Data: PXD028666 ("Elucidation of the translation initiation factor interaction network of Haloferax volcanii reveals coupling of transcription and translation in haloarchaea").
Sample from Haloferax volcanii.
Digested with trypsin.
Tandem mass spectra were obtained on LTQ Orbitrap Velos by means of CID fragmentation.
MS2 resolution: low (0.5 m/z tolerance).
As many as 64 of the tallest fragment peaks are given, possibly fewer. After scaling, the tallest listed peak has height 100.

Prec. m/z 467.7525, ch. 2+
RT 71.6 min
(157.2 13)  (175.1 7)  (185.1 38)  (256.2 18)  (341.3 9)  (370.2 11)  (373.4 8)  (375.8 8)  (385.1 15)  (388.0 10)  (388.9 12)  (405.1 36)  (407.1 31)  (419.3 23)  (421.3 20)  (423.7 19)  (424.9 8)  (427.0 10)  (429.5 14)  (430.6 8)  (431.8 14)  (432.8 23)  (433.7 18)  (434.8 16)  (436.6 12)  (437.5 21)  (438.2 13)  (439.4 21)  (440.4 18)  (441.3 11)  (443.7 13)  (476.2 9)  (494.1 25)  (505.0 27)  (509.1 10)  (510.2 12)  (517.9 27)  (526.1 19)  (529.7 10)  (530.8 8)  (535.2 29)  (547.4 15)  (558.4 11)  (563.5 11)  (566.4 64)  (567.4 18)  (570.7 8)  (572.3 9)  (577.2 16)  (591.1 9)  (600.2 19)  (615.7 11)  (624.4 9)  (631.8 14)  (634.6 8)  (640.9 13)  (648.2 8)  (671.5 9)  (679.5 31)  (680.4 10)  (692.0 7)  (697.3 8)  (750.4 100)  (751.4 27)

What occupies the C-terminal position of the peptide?
Arginine, R.

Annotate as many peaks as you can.
y1	175.1
y4	566.4
y5	679.5
y6	750.4
y6++	375.8
b2	185.1
b3	256.2
a2 or y1-H2O	157.2
y4 isotope	567.4
y5 isotope	680.4
y6 isotope	751.4

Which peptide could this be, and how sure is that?
LAALDFER (confidence 0.95)

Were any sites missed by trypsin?
None.

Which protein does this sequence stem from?
MBL fold metallo-hydrolase (JK351_10695, A0A8T5CCH3), residues 218 to 225 (other genes whose proteins hold it: 1).

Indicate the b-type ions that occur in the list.
b2 and b3.

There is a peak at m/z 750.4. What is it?
At m/z 750.4: y6, corresponding to the last 6 residues (ALDFER), charge 1+.